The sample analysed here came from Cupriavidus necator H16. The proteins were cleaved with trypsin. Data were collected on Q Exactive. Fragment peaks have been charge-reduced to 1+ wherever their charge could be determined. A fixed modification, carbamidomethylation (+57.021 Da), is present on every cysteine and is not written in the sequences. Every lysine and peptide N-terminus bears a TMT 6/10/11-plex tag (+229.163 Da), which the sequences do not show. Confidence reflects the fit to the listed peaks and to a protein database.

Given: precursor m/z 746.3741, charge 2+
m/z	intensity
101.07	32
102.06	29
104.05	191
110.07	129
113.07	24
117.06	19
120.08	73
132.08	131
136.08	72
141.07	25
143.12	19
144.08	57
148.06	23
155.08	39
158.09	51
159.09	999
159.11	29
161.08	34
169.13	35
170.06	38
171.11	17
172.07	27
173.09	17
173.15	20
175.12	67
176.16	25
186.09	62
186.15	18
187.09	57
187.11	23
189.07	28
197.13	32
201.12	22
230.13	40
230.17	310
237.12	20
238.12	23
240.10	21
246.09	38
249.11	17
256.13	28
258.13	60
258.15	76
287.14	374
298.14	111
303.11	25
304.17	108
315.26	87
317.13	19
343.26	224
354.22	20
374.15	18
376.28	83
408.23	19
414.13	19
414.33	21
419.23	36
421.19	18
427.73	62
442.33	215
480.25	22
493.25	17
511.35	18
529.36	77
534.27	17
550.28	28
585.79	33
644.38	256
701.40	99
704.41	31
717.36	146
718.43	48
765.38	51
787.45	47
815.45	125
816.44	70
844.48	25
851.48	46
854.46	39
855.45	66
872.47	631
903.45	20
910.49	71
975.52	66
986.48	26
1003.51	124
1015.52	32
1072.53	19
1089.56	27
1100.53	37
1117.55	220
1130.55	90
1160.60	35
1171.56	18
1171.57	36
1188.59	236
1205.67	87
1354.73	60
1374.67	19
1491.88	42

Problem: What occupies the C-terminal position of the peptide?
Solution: That is valine (V).

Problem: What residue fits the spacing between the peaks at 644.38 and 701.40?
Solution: The gap amounts to 57.02; the matching residue is glycine (G) at residue mass 57.02.

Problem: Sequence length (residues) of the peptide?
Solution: 12 residues long.

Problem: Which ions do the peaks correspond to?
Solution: {"M immonium": 104.05, "internal NA-CO": 158.09, "W immonium": 159.09, "internal VS-CO": 159.11, "internal GM-CO": 161.08, "internal GN": 172.07, "internal NA": 186.09, "internal VS": 187.11, "internal GM": 189.07, "internal AW-CO": 230.13, "intact tag": 230.17, "internal MN": 246.09, "internal AW": 258.13, "internal NGM": 303.11, "y2": 304.17, "a1": 315.26, "internal MNA": 317.13, "b1": 343.26, "internal GMNA": 374.15, "a2": 414.33, "b2": 442.33, "b3-H2O": 511.35, "b3": 529.36, "b4": 644.38, "b5": 701.40, "a6": 787.45, "b6": 815.45, "a7": 844.48, "b7-H2O": 854.46, "b7-NH3": 855.45, "b7": 872.47, "a8": 975.52, "b8-NH3": 986.48, "b8": 1003.51, "a9": 1089.56, "b9-NH3": 1100.53, "b9": 1117.55, "a10": 1160.60, "b10-NH3": 1171.56, "b10": 1188.59, "b11": 1374.67}

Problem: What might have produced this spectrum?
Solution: IVSDGNGMNAWV (0.99)